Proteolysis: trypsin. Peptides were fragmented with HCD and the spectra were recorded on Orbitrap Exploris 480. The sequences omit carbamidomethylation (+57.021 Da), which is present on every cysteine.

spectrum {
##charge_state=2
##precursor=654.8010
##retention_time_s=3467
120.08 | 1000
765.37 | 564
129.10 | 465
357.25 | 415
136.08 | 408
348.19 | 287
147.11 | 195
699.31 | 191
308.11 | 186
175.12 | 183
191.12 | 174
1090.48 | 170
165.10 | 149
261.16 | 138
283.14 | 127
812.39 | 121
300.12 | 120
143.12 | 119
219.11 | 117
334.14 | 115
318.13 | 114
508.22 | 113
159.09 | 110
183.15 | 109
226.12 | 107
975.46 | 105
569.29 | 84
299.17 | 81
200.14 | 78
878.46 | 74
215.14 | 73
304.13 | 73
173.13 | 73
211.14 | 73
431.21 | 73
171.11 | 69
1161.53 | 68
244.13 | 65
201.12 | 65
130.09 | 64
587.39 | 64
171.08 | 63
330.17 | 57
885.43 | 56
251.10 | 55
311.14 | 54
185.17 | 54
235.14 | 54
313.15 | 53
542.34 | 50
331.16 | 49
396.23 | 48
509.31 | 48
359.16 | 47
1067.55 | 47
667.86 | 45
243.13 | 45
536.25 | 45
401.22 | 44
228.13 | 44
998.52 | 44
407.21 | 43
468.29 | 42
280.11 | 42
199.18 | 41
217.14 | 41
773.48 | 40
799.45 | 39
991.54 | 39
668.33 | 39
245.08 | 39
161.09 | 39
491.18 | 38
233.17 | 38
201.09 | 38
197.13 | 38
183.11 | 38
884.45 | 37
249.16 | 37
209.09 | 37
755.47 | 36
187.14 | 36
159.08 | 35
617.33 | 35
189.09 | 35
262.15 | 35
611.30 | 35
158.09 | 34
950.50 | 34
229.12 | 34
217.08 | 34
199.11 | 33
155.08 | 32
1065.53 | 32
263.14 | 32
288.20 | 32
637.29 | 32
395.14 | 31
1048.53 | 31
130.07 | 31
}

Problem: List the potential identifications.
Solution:
1) FAN[Deamidated]YLYEMTR (99%)

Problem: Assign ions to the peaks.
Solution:
mz,ion
120.08,Imm-F
136.08,Imm-Y
158.09,y1-NH3
175.12,y1
191.12,a2
219.11,b2
334.14,b3
407.21,y3
536.25,y4
699.31,y5
812.39,y6
975.46,y7
1090.48,y8
1161.53,y9

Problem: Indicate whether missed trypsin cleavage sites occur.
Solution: No.

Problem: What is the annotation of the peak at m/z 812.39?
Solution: The ion y6 accounts for m/z 812.39: the last 6 residues (LYEMTR), charge 1+.

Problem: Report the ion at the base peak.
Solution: The identity of the m/z 120.08 peak is Imm-F: the immonium ion of phenylalanine.